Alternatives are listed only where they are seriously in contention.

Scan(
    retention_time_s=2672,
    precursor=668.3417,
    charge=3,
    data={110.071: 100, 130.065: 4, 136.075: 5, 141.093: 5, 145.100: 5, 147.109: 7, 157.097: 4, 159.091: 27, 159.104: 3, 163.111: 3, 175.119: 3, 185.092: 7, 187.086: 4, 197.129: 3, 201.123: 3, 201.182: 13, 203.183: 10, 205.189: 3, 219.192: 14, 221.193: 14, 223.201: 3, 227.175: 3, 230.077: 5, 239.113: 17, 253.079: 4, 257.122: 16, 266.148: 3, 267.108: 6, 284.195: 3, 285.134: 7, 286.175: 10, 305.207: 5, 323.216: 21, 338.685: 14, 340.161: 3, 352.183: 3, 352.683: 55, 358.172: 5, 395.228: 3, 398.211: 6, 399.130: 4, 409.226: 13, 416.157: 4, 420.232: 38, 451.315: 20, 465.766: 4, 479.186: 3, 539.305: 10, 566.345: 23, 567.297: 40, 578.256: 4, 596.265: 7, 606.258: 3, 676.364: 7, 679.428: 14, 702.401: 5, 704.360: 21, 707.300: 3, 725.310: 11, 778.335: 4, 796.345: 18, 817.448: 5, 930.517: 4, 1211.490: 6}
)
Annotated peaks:
  451.315 y1
  566.345 y2
  679.428 y3
  267.108 b2
  596.265 b5
  725.310 b6
  796.345 b7
  1211.490 b10
  479.186 b4-H2O
  578.256 b5-H2O
  707.300 b6-H2O
  778.335 b7-H2O
  239.113 a2
  416.157 internal WND
  110.071 Imm-H
  159.091 Imm-W
Best candidate: HEETVEAWNDLLDK(itraq8)
Probability: 0.99
Elemental formula: C81[13C]7H135N22[15N]O30; Calculated monoisotopic mass: 2001.9950 Da; Mass error: +4.1 ppm; Intensity explained: 38%; Cleavages seen: 8 of 13; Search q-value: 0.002; Neutral mass: 2002.003 Da

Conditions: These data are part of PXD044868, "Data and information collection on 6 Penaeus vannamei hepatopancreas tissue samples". The material is from Penaeus vannamei. Experimental condition: material: hepatopancreas; treatment: white spot syndrome virus infection; time: 12 h post infection. Digestion was done with trypsin. Source instrument: Q Exactive HF.